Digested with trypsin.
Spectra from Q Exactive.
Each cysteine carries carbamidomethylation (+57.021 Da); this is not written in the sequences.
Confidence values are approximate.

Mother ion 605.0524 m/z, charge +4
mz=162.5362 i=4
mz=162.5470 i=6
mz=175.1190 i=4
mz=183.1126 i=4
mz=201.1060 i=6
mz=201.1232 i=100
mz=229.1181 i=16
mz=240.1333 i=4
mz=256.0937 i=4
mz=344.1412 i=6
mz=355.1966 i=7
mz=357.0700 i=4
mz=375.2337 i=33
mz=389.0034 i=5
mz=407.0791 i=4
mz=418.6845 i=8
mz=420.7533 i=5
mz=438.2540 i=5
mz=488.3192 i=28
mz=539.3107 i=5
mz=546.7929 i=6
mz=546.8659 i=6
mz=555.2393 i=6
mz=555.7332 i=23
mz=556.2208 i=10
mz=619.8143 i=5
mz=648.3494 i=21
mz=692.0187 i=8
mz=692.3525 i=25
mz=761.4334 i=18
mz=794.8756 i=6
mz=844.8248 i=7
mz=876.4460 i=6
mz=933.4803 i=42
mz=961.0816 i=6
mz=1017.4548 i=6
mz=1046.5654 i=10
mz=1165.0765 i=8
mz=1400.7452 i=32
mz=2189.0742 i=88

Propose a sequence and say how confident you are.
DLDSAEKEEPEKLGDICISLR 99%

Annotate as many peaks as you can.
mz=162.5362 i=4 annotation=unknown
mz=162.5470 i=6 annotation=unknown
mz=175.1190 i=4 annotation=y1
mz=183.1126 i=4 annotation=unknown
mz=201.1060 i=6 annotation=unknown
mz=201.1232 i=100 annotation=a2
mz=229.1181 i=16 annotation=b2
mz=240.1333 i=4 annotation=unknown
mz=256.0937 i=4 annotation=unknown
mz=344.1412 i=6 annotation=b3
mz=355.1966 i=7 annotation=int(PEK)
mz=357.0700 i=4 annotation=unknown
mz=375.2337 i=33 annotation=y3
mz=389.0034 i=5 annotation=unknown
mz=407.0791 i=4 annotation=unknown
mz=418.6845 i=8 annotation=unknown
mz=420.7533 i=5 annotation=unknown
mz=438.2540 i=5 annotation=unknown
mz=488.3192 i=28 annotation=y4
mz=539.3107 i=5 annotation=unknown
mz=546.7929 i=6 annotation=unknown
mz=546.8659 i=6 annotation=unknown
mz=555.2393 i=6 annotation=unknown
mz=555.7332 i=23 annotation=unknown
mz=556.2208 i=10 annotation=unknown
mz=619.8143 i=5 annotation=unknown
mz=648.3494 i=21 annotation=y5
mz=692.0187 i=8 annotation=y18(3+)
mz=692.3525 i=25 annotation=unknown
mz=761.4334 i=18 annotation=y6
mz=794.8756 i=6 annotation=unknown
mz=844.8248 i=7 annotation=unknown
mz=876.4460 i=6 annotation=unknown
mz=933.4803 i=42 annotation=y8
mz=961.0816 i=6 annotation=unknown
mz=1017.4548 i=6 annotation=unknown
mz=1046.5654 i=10 annotation=y9
mz=1165.0765 i=8 annotation=unknown
mz=1400.7452 i=32 annotation=y12
mz=2189.0742 i=88 annotation=y19

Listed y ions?
y1, y3, y4, y5, y6, y8, y9, y12, y18 and y19.

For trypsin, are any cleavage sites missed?
Missed cleavages: 2; C-terminal to K7 and K12.